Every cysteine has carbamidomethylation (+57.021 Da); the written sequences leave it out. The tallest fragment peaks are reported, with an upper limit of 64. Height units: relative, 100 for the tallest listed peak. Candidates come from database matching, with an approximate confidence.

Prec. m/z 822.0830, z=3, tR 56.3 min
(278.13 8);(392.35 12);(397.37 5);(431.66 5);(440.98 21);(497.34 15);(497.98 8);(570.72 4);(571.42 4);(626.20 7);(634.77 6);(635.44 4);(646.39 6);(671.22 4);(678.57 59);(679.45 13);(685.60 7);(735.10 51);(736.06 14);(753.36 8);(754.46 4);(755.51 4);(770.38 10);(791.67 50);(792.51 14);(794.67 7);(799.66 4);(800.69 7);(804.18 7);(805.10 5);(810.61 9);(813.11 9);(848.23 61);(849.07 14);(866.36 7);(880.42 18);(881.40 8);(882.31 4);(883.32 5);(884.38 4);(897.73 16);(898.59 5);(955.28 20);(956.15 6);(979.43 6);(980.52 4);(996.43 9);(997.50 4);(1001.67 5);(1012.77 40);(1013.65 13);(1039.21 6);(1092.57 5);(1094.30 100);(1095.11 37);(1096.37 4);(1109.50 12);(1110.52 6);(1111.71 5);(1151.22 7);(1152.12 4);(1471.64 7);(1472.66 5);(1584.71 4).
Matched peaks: y8 = 880.42, y9 2+ +I = 497.34, y10 2+ +F = 570.72, y11 2+ +Q = 634.77, y12 2+ +S = 678.57, y13 2+ +L = 735.10, y14 2+ +L = 791.67, y15 2+ +L = 848.23, y16 2+ +V = 897.73, y17 2+ +D = 955.28, y18 2+ +D = 1012.77, y19 2+ +Y = 1094.30, y20 2+ +N = 1151.22, b2 +YN = 278.13, b5 +YDD = 671.22, b6 +V = 770.38, b7 +L = 883.32, b8 +L = 996.43, b9 +L = 1109.50, b12 +SQF = 1471.64, b13 +I = 1584.71, b7-NH3 = 866.36, b9-NH3 = 1092.57, y8 2+ or b3 = 440.98, y8 isotope = 881.40, b8 isotope = 997.50, b9 isotope = 1110.52, b12 isotope = 1472.66
Best hit: YNYDDVLLLSQFIRPHGGM(ox)LP - 98%
Monoisotopic mass: 2463.2257 Da; Intensity explained: 67%; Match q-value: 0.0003; Observed mass: 2463.227 Da; Cleavage: one end was not made by the enzyme

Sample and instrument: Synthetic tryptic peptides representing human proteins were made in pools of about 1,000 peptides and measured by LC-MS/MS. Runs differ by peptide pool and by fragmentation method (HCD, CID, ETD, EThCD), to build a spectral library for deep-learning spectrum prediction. Conditions of this sample: run type: standard; material: synthetic tryptic peptide pool. The instrument was Orbitrap Fusion ETD, and the fragmentation method was CID. Fragment m/z values are accurate only to about 0.5. Source: synthetic peptides.